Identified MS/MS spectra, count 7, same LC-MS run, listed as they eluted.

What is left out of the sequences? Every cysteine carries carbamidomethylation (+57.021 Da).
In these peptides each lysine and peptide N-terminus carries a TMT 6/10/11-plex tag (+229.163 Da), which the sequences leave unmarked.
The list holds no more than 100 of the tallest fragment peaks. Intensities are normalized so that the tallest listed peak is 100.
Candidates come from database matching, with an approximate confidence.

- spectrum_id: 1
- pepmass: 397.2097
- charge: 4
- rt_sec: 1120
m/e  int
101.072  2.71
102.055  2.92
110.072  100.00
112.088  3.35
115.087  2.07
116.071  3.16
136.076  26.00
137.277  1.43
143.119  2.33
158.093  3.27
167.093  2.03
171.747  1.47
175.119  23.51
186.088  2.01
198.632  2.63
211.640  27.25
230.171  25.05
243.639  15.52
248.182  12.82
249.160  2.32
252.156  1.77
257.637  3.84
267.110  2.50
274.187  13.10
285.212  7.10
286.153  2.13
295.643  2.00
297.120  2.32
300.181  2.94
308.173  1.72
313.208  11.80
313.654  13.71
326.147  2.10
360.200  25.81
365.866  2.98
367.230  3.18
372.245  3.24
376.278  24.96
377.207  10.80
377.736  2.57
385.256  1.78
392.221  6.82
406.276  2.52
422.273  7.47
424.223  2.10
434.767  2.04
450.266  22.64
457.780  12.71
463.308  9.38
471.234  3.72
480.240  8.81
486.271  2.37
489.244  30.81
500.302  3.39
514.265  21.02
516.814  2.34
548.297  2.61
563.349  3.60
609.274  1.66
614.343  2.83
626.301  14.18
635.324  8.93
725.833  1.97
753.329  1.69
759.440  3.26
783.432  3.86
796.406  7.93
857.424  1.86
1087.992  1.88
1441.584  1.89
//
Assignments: y1 (175.12), y3 (360.20), y4 (489.24), y5 (626.30), y5^2 (313.65), y7 (796.41), y8^2 (480.24), b1 (377.21), b2 (514.27), b2^2 (257.64), b5^2 (424.22), b10^3 (471.23), y1-17 (158.09), y2-17 (286.15), y5-17 (609.27), b2-64 (450.27), b3-64 (563.35), b5-64 (783.43), a2 (486.27), int(GQ) (186.09), int(HE) (267.11), int(GLH) (308.17), immonium Q (101.07), immonium E (102.06), immonium H (110.07), immonium R-17 (112.09), immonium Y (136.08), intact tag (230.17)
Putative peptide: M[Oxidation]HLYGLHEGQR [very strong]

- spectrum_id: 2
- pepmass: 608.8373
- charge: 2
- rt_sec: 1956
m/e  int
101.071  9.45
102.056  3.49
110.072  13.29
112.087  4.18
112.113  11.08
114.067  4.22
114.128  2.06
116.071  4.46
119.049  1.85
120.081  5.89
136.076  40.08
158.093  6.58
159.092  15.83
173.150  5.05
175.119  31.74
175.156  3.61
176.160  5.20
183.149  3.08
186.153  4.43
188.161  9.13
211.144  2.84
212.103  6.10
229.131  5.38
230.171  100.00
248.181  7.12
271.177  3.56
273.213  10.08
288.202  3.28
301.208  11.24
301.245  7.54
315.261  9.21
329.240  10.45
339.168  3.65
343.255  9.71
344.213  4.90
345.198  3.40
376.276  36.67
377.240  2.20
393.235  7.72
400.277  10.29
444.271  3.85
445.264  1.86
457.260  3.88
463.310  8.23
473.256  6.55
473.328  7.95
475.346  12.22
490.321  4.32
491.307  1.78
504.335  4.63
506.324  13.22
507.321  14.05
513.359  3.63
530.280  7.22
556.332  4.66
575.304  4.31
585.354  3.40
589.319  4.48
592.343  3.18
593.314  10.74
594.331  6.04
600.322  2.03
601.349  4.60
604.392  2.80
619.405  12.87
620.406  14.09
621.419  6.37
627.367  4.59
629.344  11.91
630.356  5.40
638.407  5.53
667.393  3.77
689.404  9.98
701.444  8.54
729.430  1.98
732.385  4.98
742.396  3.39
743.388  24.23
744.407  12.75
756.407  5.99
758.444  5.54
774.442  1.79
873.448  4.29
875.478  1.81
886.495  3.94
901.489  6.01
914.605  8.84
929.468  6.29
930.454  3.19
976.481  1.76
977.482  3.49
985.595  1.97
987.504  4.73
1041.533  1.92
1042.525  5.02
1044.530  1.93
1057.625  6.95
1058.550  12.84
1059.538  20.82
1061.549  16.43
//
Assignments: y1 (175.12), y2 (288.20), y6 (744.41), y7 (873.45), b1 (344.21), b2 (473.26), b3 (530.28), b4 (629.34), b5 (743.39), b6 (929.47), y1-17 (158.09), y2-17 (271.18), y3-17 (457.26), a2 (445.26), a4 (601.35), parent-17^2 (600.32), immonium E (102.06), immonium R-17 (112.09), immonium W (159.09), intact tag (230.17)
Putative peptide: NEGVNWLR [very strong]

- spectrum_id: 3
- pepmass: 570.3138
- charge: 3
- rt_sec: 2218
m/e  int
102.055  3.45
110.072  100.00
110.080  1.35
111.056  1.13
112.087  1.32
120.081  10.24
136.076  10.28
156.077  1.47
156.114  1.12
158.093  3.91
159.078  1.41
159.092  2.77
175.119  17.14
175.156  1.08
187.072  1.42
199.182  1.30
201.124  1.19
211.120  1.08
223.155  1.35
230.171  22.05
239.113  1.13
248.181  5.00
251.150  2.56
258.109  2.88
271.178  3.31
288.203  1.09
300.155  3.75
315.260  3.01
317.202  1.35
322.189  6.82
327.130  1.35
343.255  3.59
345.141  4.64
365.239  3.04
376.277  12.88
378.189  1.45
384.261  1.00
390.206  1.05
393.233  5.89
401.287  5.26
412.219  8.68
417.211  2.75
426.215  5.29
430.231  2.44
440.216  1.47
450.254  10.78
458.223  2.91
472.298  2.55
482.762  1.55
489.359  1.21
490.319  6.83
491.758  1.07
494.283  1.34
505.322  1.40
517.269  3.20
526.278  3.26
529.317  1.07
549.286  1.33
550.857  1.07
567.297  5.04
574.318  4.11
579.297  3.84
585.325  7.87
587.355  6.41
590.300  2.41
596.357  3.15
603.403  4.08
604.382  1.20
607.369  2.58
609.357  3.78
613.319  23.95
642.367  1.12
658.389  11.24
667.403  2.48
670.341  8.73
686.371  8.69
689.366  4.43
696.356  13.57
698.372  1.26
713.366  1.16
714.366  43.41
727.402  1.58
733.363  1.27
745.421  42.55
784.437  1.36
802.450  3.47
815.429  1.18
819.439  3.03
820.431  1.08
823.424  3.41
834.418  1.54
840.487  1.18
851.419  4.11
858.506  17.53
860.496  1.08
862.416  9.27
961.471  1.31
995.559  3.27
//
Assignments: y1 (175.12), y2 (288.20), y3 (401.29), y5 (587.36), y6 (658.39), y7 (745.42), y8 (858.51), y9 (995.56), b1 (393.23), b2 (450.25), b3 (613.32), b4 (714.37), b5 (851.42), b5^2 (426.22), b6^2 (482.76), b7^2 (526.28), b9^2 (590.30), y1-17 (158.09), y2-17 (271.18), y3-17 (384.26), y7-18 (727.40), y8-18 (840.49), b4-18 (696.36), b5-18^2 (417.21), b7-18^2 (517.27), a1 (365.24), a3 (585.33), a4 (686.37), int(SA) (159.08), int(GE) (187.07), int(LS) (201.12), int(TH-28) (211.12), int(HL-28) (223.16), int(TH) (239.11), int(HL) (251.15), int(AGE) (258.11), int(GEL) (300.16), int(SAGE) (345.14), immonium E (102.06), immonium H (110.07), immonium R-17 (112.09), immonium Y (136.08), intact tag (230.17)
Putative peptide: YGYTHLSAGELLR [very strong]

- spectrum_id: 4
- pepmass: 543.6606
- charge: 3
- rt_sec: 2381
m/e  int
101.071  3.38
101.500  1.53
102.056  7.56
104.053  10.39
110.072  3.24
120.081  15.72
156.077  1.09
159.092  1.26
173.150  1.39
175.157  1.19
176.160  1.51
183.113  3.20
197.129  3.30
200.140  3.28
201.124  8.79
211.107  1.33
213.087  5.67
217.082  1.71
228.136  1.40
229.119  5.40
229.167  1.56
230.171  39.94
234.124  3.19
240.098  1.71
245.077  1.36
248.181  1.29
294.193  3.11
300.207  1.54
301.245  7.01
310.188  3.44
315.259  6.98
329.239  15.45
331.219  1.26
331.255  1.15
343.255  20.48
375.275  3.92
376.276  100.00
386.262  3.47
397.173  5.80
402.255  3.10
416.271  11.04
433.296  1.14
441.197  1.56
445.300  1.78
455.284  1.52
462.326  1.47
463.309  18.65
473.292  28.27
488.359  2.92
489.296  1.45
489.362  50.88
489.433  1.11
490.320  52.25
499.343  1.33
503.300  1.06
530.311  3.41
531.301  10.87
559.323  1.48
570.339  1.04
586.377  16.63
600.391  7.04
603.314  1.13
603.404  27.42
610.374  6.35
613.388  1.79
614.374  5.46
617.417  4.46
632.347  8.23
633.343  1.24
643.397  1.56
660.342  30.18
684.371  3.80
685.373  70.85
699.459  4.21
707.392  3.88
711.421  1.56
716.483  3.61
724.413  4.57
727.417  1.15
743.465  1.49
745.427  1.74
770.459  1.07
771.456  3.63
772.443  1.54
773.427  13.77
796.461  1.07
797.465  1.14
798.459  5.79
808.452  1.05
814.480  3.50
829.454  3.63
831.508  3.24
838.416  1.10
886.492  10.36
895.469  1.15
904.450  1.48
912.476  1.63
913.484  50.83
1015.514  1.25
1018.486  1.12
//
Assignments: y1 (376.28), y2 (489.36), y3 (603.40), y4 (716.48), y5 (831.51), y7^2 (530.31), b1 (329.24), b2 (416.27), b3 (473.29), b4 (570.34), b5 (685.37), b6 (798.46), b7 (913.48), y3-17 (586.38), y4-17 (699.46), y5-17 (814.48), b3-18 (455.28), b7-18 (895.47), a1 (301.25), a3 (445.30), a6 (770.46), int(LN-28) (200.14), int(DL-28) (201.12), int(PD) (213.09), int(LN) (228.14), int(DL) (229.12), int(PDLD) (441.20), intact tag (230.17)
Putative peptide: VSGPDLDLNLK [very strong]

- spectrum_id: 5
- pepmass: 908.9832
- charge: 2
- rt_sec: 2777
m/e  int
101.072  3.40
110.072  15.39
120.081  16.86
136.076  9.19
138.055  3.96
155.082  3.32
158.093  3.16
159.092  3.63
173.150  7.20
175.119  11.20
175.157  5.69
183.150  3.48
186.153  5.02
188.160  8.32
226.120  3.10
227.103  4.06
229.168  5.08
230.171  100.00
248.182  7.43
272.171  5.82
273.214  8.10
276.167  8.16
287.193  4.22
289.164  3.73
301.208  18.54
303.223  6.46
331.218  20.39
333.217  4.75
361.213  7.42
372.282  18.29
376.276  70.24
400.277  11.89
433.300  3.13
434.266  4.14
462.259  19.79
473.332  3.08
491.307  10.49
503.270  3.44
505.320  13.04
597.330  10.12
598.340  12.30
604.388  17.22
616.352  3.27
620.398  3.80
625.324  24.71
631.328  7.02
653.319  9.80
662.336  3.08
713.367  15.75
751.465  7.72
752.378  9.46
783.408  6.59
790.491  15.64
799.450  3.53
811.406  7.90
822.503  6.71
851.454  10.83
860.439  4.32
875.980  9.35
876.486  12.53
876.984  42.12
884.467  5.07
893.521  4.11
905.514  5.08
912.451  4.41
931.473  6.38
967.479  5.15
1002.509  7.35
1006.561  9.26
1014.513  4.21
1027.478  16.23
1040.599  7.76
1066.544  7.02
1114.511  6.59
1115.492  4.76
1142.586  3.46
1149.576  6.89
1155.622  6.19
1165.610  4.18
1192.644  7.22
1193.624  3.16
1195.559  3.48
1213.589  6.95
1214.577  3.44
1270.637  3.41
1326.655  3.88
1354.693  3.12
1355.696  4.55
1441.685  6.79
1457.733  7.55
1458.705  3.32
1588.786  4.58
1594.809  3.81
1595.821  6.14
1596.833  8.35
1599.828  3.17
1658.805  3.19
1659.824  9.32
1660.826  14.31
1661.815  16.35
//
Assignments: y1 (376.28), y2 (491.31), y3 (604.39), y5 (790.49), y6 (905.51), y7 (1006.56), y8 (1192.64), y9 (1355.70), b1 (331.22), b2 (462.26), b3 (625.32), b4 (811.41), b5 (912.45), b6 (1027.48), b7 (1114.51), b8 (1213.59), b9 (1326.66), b10 (1441.69), b8-18 (1195.56), a1 (303.22), a2 (434.27), a3 (597.33), a4 (783.41), immonium Y (136.08), immonium W (159.09), intact tag (230.17)
Putative peptide: TMYWTDSVLDK [very strong]

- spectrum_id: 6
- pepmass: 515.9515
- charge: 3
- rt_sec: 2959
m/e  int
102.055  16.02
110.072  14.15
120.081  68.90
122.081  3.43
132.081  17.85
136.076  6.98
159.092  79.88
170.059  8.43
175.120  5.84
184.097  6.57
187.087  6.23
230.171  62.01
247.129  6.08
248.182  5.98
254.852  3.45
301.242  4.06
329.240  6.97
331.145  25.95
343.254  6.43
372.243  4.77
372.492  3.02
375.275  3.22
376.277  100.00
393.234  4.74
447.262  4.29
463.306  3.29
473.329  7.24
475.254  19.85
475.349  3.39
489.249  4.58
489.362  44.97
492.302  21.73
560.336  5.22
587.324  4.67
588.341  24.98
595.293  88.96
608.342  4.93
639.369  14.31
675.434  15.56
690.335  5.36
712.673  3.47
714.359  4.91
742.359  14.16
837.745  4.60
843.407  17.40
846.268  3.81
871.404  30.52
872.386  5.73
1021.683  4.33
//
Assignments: y1 (376.28), y2 (489.36), y3 (675.43), b1 (393.23), b3 (595.29), b4 (742.36), b5 (871.40), a5 (843.41), immonium E (102.06), immonium F (120.08), immonium Y (136.08), immonium W (159.09), intact tag (230.17)
Putative peptide: YSDFEWLK [very strong]

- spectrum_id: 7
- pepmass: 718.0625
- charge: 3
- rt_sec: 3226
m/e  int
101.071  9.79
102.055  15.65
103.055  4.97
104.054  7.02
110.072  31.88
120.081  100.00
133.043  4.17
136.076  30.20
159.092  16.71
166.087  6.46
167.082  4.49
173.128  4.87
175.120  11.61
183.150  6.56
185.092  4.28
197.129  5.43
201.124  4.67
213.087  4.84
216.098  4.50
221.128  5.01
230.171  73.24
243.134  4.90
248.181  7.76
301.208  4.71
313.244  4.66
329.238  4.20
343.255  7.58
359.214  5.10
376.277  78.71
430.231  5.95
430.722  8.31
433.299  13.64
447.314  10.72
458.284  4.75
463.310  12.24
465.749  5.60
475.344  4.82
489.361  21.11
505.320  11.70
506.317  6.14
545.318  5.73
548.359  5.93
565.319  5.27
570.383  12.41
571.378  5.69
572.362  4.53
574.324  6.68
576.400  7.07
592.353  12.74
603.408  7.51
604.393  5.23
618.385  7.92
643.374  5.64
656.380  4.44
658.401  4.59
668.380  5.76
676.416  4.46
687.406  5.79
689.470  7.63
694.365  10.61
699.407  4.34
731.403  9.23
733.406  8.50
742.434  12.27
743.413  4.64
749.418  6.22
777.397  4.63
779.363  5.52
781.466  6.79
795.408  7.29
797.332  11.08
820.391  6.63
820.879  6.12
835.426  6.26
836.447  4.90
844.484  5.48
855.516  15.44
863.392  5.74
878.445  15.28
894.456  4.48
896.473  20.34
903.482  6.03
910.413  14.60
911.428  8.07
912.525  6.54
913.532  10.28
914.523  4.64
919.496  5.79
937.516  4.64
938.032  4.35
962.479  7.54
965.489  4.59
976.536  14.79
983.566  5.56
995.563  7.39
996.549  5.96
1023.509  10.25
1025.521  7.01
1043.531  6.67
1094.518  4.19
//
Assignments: y1 (376.28), y2 (433.30), y4 (618.39), y5 (733.41), b4 (797.33), b5 (910.41), b6 (1023.51), immonium E (102.06), immonium C(cam) (133.04), immonium Y (136.08), intact tag (230.17)
Putative peptide: DEYCILILGLDNAGK [very strong]

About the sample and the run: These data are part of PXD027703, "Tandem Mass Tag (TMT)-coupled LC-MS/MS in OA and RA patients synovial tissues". Biological source: Homo sapiens. Digest: trypsin. Precursors were fragmented using HCD; instrument: Q Exactive.